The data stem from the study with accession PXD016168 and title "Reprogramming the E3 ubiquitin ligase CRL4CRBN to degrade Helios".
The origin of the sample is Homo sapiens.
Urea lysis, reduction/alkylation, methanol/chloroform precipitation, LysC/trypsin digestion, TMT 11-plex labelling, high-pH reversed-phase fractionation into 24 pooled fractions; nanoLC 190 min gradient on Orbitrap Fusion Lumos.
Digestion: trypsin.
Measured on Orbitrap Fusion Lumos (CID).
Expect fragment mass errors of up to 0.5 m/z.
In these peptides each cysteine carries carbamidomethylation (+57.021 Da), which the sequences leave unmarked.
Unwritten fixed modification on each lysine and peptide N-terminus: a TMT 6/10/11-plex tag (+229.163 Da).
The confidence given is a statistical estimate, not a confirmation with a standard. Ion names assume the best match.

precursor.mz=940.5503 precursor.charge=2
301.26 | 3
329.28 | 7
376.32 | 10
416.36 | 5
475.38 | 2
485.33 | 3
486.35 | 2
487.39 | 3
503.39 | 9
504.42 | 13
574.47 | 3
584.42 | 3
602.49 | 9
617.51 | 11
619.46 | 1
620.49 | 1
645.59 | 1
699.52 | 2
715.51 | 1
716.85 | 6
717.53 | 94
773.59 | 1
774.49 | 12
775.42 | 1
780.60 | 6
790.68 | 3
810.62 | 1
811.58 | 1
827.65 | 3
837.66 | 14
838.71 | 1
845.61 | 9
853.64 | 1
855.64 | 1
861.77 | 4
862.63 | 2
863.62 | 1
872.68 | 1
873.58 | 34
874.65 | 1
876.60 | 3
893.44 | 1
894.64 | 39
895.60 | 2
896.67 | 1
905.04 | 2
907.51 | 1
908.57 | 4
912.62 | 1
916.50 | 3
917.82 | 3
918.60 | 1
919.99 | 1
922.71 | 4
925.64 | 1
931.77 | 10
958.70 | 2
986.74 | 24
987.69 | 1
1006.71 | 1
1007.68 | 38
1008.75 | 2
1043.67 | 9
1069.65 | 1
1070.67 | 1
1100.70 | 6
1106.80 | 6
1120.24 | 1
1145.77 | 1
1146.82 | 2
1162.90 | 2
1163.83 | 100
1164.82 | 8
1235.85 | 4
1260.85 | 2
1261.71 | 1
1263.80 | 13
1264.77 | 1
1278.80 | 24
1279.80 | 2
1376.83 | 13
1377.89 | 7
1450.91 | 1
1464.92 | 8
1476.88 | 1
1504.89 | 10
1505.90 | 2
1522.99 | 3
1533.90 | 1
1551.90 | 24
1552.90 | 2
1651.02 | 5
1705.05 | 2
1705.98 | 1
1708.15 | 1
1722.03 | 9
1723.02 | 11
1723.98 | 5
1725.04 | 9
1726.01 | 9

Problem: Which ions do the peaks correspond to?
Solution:
* 376.32 = y1 +K
* 504.42 = y2 +Q
* 617.51 = y3 +I
* 780.60 = y4 +Y
* 837.66 = y5 +G
* 894.64 = y6 +G
* 1007.68 = y7 +L
* 1106.80 = y8 +V
* 1163.83 = y9 +G
* 1278.80 = y10 +D
* 1464.92 = y12 +SV
* 1551.90 = y13 +S
* 329.28 = b1 +V
* 416.36 = b2 +S
* 503.39 = b3 +S
* 602.49 = b4 +V
* 717.53 = b5 +D
* 774.49 = b6 +G
* 873.58 = b7 +V
* 986.74 = b8 +L
* 1043.67 = b9 +G
* 1100.70 = b10 +G
* 1263.80 = b11 +Y
* 1376.83 = b12 +I
* 1504.89 = b13 +Q
* 487.39 = y2-17
* 876.60 = y6-18
* 485.33 = b3-18
* 584.42 = b4-18
* 699.52 = b5-18
* 301.26 = a1
* 475.38 = a3
* 574.47 = a4
* 845.61 = a7
* 1235.85 = a11
* 931.77 = parent-18(2+)
* 775.42 = b6 iso1
* 838.71 = y5 iso1
* 874.65 = b7 iso1
* 895.60 = y6 iso1
* 987.69 = b8 iso1
* 1008.75 = y7 iso1
* 1164.82 = y9 iso1
* 1264.77 = b11 iso1
* 1279.80 = y10 iso1
* 1505.90 = b13 iso1
* 1552.90 = y13 iso1

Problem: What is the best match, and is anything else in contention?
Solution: VSSVDGVLGGYIQK
How sure: 99%